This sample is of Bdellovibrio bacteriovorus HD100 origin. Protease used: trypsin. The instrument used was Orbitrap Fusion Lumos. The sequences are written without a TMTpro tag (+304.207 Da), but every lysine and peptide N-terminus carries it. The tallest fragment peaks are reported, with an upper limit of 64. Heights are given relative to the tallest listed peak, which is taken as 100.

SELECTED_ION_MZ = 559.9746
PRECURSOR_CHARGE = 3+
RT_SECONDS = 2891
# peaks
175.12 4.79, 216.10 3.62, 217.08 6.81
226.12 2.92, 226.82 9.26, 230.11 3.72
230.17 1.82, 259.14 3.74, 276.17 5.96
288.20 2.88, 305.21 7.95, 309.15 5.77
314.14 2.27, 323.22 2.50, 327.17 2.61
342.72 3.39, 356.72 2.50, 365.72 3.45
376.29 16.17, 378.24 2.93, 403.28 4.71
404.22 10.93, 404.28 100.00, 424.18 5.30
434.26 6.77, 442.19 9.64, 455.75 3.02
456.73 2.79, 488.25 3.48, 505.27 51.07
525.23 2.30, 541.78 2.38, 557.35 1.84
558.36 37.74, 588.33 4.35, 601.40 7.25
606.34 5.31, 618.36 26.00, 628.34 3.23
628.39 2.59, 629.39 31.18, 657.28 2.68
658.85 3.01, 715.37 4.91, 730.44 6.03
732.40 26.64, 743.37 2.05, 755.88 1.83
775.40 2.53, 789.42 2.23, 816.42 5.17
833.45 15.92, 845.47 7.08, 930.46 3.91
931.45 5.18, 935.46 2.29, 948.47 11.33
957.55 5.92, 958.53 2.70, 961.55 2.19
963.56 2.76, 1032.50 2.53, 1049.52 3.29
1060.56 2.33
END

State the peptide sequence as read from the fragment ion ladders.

The neutral mass is 1676.902 Da for the 3+ precursor at m/z 559.9746.

y series, C-terminal end first, starting from the mass of water plus a proton (19.018):
y1 175.12: +156.10 = R
y2 276.17: +101.05 = T
y3 404.22: +128.05 = Q
y4 505.27: +101.05 = T
y5 618.36: +113.09 = L/I
y6 732.40: +114.04 = N
y7 833.45: +101.05 = T
y8 948.47: +115.02 = D
y9 1049.52: +101.05 = T
End of the y ladder to MH+: 628.39 = unidentified residues

b ladder (N-terminus first), start = proton (1.007):
b1 404.28: +403.27 = V with the terminal +304.21
b3 558.36: +154.08 = a gap that may be G + P (this step gives no order)
b4 629.39: +71.03 = A
b5 730.44: +101.05 = T
b6 845.47: +115.03 = D
b8 1060.56: +215.09 = a gap that may be N + T, or Q + S (this step gives no order)

Combined: V<154.08>ATDTNLTQTR. These steps give only the mass of each gap. Leu and Ile weigh the same, so both are written L.

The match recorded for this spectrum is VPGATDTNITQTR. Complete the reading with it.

PG weighs 154.074, for the gap of 154.08.
Calculated mass 1676.902 Da; observed 1676.902 Da.

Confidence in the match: 99%
Annotation:
175.12 y1
216.10 int TN
217.08 int TD
226.12 int PGA
230.11 int TQ
259.14 y2-17
276.17 y2
305.21 intact tag
327.17 int PGAT
376.29 a1
404.22 y3
404.28 b1
442.19 int PGATD
488.25 y4-17
505.27 y4
558.36 b3
601.40 a4
618.36 y5
629.39 b4
715.37 y6-17
730.44 b5
732.40 y6
816.42 y7-17
833.45 y7
845.47 b6
930.46 y8-18
931.45 y8-17
948.47 y8
1032.50 y9-17
1049.52 y9
1060.56 b8